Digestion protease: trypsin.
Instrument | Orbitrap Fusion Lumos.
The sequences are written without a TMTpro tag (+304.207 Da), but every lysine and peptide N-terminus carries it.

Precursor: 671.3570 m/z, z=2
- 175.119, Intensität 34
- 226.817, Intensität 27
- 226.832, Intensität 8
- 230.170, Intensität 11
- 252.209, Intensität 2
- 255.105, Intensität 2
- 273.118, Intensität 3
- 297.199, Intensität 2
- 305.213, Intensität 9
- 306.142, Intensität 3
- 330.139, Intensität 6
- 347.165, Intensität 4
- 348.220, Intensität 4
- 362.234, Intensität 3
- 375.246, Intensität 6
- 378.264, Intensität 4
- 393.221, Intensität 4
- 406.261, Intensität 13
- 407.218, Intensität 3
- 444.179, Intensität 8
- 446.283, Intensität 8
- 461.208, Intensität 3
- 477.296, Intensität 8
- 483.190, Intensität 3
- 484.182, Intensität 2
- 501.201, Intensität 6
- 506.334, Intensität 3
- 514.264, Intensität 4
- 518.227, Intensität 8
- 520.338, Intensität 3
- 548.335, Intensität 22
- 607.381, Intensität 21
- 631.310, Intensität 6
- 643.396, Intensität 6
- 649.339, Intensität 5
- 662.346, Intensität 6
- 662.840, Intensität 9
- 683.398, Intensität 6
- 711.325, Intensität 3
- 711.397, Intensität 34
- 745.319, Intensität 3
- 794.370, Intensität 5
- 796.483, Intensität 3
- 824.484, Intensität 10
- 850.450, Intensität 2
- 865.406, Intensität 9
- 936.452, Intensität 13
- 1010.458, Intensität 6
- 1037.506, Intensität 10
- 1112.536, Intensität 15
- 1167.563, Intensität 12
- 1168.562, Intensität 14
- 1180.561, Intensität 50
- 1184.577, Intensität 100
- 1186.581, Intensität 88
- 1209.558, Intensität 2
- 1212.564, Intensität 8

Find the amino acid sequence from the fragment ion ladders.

The 2+ precursor ion, m/z 671.3570, has neutral mass 1340.699 Da.

y series read C-terminus first; origin at water plus a proton (19.018):
y1 175.119: +156.101 = R
y3 347.165: +172.046 = a gap consistent with D + G
y4 461.208: +114.043 = N
y5 518.227: +57.019 = G
y6 631.310: +113.083 = L/I
y7 794.370: +163.060 = Y
y8 865.406: +71.036 = A
y9 936.452: +71.046 = A
From: last y ion; to: whole peptide (MH+); difference: 405.25 = T with the terminal +304.21

From a start of one proton (1.007), the b ions read from the N-terminal end:
b1 406.261: +405.254 = T with the terminal +304.21
b2 477.296: +71.035 = A
b3 548.335: +71.039 = A
b4 711.397: +163.062 = Y
b5 824.484: +113.087 = L/I

That gives TAAYLGN[172.046]R; these steps do not settle the rest. L = Leu or Ile.

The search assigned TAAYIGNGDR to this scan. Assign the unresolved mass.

172.046: GD, 172.048 by calculation
Its calculated mass is 1340.701 Da, and the precursor gives 1340.699.

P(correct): 99%
Fragment annotation: 175.12 [y1], 347.17 [y3], 461.21 [y4], 518.23 [y5], 631.31 [y6], 794.37 [y7], 865.41 [y8], 936.45 [y9], 406.26 [b1], 477.30 [b2], 548.34 [b3], 711.40 [b4], 824.48 [b5], 273.12 [y2-NH3], 330.14 [y3-NH3], 444.18 [y4-NH3], 501.20 [y5-NH3], 378.26 [a1], 520.34 [a3], 683.40 [a4], 796.48 [a5], 662.35 [precursor-H2O 2+], 662.84 [precursor-NH3 2+], 306.14 [int. AAY], 305.21 [tag ion]